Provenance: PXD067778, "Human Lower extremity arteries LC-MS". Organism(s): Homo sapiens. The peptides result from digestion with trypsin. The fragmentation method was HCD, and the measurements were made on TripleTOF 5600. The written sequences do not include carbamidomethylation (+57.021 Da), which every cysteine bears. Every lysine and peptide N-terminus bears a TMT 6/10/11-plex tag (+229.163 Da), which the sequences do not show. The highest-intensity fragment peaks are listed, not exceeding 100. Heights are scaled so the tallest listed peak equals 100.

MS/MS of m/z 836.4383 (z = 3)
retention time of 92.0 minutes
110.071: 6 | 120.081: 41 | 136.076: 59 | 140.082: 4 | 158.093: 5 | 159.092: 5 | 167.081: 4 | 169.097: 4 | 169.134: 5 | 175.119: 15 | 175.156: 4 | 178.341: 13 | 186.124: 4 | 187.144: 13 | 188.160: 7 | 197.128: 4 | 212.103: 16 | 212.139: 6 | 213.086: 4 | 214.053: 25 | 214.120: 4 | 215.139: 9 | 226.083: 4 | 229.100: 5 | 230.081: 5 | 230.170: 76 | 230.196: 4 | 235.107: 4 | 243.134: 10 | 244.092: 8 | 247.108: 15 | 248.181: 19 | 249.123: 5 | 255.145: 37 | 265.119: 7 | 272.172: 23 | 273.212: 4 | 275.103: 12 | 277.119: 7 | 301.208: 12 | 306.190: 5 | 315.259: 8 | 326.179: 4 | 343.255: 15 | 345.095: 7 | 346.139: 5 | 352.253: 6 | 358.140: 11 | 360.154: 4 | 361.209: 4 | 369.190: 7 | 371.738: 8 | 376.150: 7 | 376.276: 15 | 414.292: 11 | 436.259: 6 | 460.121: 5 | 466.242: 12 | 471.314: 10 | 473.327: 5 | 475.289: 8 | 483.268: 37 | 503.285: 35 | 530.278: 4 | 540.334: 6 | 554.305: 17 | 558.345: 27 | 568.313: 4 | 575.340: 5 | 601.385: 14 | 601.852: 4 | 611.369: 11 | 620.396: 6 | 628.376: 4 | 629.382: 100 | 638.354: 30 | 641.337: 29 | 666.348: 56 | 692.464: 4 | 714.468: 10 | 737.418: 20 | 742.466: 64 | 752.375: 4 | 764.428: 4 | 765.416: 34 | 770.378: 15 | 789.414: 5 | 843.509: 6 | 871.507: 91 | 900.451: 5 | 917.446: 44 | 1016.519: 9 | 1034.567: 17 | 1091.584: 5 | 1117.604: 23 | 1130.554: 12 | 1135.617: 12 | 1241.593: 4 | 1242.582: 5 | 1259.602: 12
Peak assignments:
m/z 175.119: y_1
m/z 272.172: y_2
m/z 483.268: y_4
m/z 554.305: y_5
m/z 641.337: y_6
m/z 770.378: y_7
m/z 917.446: y_8
m/z 1016.519: y_9
m/z 1130.554: y_10
m/z 1259.602: y_11
m/z 301.208: b_1
m/z 414.292: b_2
m/z 471.314: b_3
m/z 558.345: b_4
m/z 629.382: b_5
m/z 742.466: b_6
m/z 871.507: b_7
m/z 1034.567: b_8
m/z 1135.617: b_9
m/z 158.093: y_1-NH3
m/z 255.145: y_2-NH3
m/z 369.190: y_3-NH3
m/z 466.242: y_4-NH3
m/z 752.375: y_7-H2O
m/z 1241.593: y_11-H2O
m/z 1242.582: y_11-NH3
m/z 540.334: b_4-H2O
m/z 611.369: b_5-H2O
m/z 1117.604: b_9-H2O
m/z 273.212: a_1
m/z 601.385: a_5
m/z 714.468: a_6
m/z 843.509: a_7
m/z 169.097: int AP
m/z 186.124: int NV-CO
m/z 187.144: int TI-CO
m/z 197.128: int TI-H2O
m/z 212.103: int PN
m/z 214.120: int NV
m/z 215.139: int TI
m/z 226.083: int EN-H2O
m/z 243.134: int IE
m/z 244.092: int EN
m/z 247.108: int YT-H2O
m/z 249.123: int FE-CO
m/z 265.119: int YT
m/z 277.119: int FE
m/z 120.081: imm(F)
m/z 136.076: imm(Y)
m/z 230.170: whole tag
Peptide call: ALGSAIEYTIENVFESAPNPR
Assignment confidence: 99%
Explained intensity: 67%
Bonds covered: 19 of 20
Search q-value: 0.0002
Species: Homo sapiens
Observed mass: 2506.293 Da
Stretches of unproven order: P18-N19